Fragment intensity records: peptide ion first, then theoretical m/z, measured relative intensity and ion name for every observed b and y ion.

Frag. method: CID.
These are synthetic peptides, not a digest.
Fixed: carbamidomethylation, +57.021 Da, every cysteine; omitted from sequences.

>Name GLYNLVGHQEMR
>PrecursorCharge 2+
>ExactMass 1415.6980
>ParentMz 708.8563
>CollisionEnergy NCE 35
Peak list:
306.159(19) <y2>
334.176(1) <b3>
379.174(2) <y6(2+)>
428.708(2) <y7(2+)>
435.202(7) <y3>
448.219(5) <b4>
485.250(3) <y8(2+)>
542.272(13) <y9(2+)>
561.303(11) <b5>
563.261(18) <y4>
623.803(26) <y10(2+)>
660.372(6) <b6>
680.346(6) <y11(2+)>
700.320(57) <y5>
757.341(100) <y6>
854.452(10) <b8>
856.409(59) <y7>
969.493(14) <y8>
982.510(7) <b9>
1083.536(8) <y9>
1111.553(20) <b10>
1242.594(6) <b11>
1246.600(2) <y10>
END

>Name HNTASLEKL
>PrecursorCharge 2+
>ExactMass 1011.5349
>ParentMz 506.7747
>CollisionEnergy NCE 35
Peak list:
252.109(25) <b2>
260.197(22) <y2>
353.157(5) <b3>
389.239(6) <y3>
424.194(6) <b4>
441.227(16) <b8(2+)>
511.226(3) <b5>
589.356(7) <y5>
624.310(20) <b6>
660.393(7) <y6>
753.353(100) <b7>
761.440(30) <y7>
875.483(32) <y8>
881.448(9) <b8>
END

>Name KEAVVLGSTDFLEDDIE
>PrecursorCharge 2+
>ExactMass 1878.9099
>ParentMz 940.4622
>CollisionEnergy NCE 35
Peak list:
329.182(3) <b3>
376.171(2) <y3>
428.250(18) <b4>
491.198(5) <y4>
500.769(1) <b10(2+)>
527.319(34) <b5>
620.241(11) <y5>
630.845(1) <b12(2+)>
640.403(44) <b6>
695.367(5) <b13(2+)>
697.424(13) <b7>
733.325(14) <y6>
752.880(7) <b14(2+)>
784.456(17) <b8>
810.394(100) <b15(2+)>
866.936(71) <b16(2+)>
880.393(10) <y7>
885.504(9) <b9>
995.420(3) <y8>
1000.531(21) <b10>
1096.468(9) <y9>
1147.599(22) <b11>
1183.500(6) <y10>
1240.522(29) <y11>
1260.683(29) <b12>
1353.606(30) <y12>
1389.726(20) <b13>
1452.674(13) <y13>
1504.753(7) <b14>
1551.742(2) <y14>
1619.780(10) <b15>
1622.780(2) <y15>
END

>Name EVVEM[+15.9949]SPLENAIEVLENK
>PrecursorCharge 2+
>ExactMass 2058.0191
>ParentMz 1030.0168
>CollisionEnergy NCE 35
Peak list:
328.187(2) <b3>
390.198(15) <y3>
457.229(5) <b4>
503.282(57) <y4>
602.351(32) <y5>
604.265(7) <b5>
684.872(7) <y12(2+)>
691.297(13) <b6>
728.388(3) <y13(2+)>
731.393(57) <y6>
788.349(2) <b7>
801.906(14) <y14(2+)>
844.477(21) <y7>
866.427(19) <y15(2+)>
901.434(6) <b8>
915.515(40) <y8>
965.496(6) <y17(2+)>
1144.519(6) <b10>
1158.600(19) <y10>
1215.556(9) <b11>
1271.684(5) <y11>
1328.640(28) <b12>
1368.737(100) <y12>
1455.769(59) <y13>
1457.683(17) <b13>
1556.751(29) <b14>
1602.804(13) <y14>
1669.835(15) <b15>
1731.847(5) <y15>
1798.878(6) <b16>
1912.921(3) <b17>
END

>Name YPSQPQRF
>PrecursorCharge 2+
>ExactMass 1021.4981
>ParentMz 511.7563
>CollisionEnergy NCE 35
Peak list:
166.086(4) <y1>
261.123(19) <b2>
274.153(6) <y4(2+)>
322.187(5) <y2>
338.182(1) <y5(2+)>
348.155(6) <b3>
381.698(3) <y6(2+)>
429.217(28) <b7(2+)>
430.225(66) <y7(2+)>
450.246(4) <y3>
476.214(28) <b4>
547.299(100) <y4>
675.357(9) <y5>
701.325(2) <b6>
762.389(45) <y6>
859.442(6) <y7>
END

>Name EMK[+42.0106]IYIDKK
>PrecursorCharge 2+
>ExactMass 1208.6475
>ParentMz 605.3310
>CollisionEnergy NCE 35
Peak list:
261.090(2) <b2>
275.208(100) <y2>
390.235(19) <y3>
431.196(28) <b3>
475.289(32) <y7(2+)>
503.319(19) <y4>
532.278(1) <b8(2+)>
540.810(27) <y8(2+)>
544.280(12) <b4>
666.382(82) <y5>
707.343(10) <b5>
779.466(61) <y6>
820.427(14) <b6>
935.454(44) <b7>
949.572(23) <y7>
1063.549(11) <b8>
END

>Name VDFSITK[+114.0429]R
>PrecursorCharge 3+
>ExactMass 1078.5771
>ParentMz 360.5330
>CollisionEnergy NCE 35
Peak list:
175.119(4) <y1>
209.132(1) <y2(2+)>
215.103(32) <b2>
259.656(16) <y3(2+)>
316.198(10) <y4(2+)>
417.257(10) <y2>
433.248(100) <y6(2+)>
449.203(5) <b4>
490.762(59) <y7(2+)>
518.305(25) <y3>
562.287(3) <b5>
631.389(6) <y4>
718.421(5) <y5>
END

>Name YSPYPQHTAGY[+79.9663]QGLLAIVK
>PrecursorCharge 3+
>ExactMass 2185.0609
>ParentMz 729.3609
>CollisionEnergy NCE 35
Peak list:
251.103(5) <b2>
430.302(2) <y4>
511.219(2) <b4>
543.386(5) <y5>
571.305(5) <y10(2+)>
656.471(2) <y6>
657.347(2) <y12(2+)>
673.266(5) <b11(2+)>
713.492(9) <y7>
822.348(2) <b14(2+)>
838.432(53) <y15(2+)>
841.551(5) <y8>
878.890(2) <b15(2+)>
914.409(5) <b16(2+)>
919.964(9) <y16(2+)>
968.490(100) <y17(2+)>
970.951(2) <b17(2+)>
1012.006(5) <y18(2+)>
END